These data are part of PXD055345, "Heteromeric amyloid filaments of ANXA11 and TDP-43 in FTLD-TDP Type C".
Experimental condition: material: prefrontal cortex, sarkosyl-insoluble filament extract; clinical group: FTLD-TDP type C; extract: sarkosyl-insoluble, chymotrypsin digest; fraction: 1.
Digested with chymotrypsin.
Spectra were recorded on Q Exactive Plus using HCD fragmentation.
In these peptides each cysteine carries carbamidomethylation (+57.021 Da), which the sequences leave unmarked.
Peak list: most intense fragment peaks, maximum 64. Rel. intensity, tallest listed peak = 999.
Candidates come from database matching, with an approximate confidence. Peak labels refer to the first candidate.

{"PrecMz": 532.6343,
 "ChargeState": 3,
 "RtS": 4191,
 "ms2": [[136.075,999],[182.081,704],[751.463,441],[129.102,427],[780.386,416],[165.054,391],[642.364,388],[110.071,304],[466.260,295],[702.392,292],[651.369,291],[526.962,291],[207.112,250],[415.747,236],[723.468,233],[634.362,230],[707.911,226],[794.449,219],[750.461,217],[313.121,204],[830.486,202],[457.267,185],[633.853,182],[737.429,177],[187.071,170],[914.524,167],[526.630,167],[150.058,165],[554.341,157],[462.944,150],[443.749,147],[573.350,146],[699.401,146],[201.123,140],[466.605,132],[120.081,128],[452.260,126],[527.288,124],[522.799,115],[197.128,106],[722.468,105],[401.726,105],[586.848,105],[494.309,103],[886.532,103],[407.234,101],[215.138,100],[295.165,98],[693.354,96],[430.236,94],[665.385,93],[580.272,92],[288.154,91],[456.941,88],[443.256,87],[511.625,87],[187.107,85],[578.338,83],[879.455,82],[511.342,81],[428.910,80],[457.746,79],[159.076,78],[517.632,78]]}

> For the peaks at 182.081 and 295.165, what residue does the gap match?
It works out to 113.084, which fits leucine or isoleucine (L/I) (residue mass 113.084).

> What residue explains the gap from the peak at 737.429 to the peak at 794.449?
That is a gap of 57.020, so it matches glycine (G) (residue mass 57.021).

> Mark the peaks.
182.081 y1 +Y
295.165 y2 +L
665.385 y5 +LKE
401.726 y6^2 +H
430.236 y7^2 +G
737.429 b6
794.449 b7 +G
466.260 b8^2 +H
522.799 b9^2 +L
586.848 b10^2 +K
651.369 b11^2 +E
707.911 b12^2 +L
494.309 b4-17
457.746 b8-17^2
578.338 b10-17^2
642.364 b11-18^2
699.401 b12-17^2
526.630 parent-18^3
526.962 parent-17^3
159.076 int EG-28
187.071 int EG
110.071 Imm-H
136.075 Imm-Y

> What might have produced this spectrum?
1. QIRLPEGHLKELY | 99%

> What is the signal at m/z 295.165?
What appears at m/z 295.165 is y2, namely the last 2 residues (LY), charge 1+.

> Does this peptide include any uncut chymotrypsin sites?
Number missed: 2, directly after L9 and L12.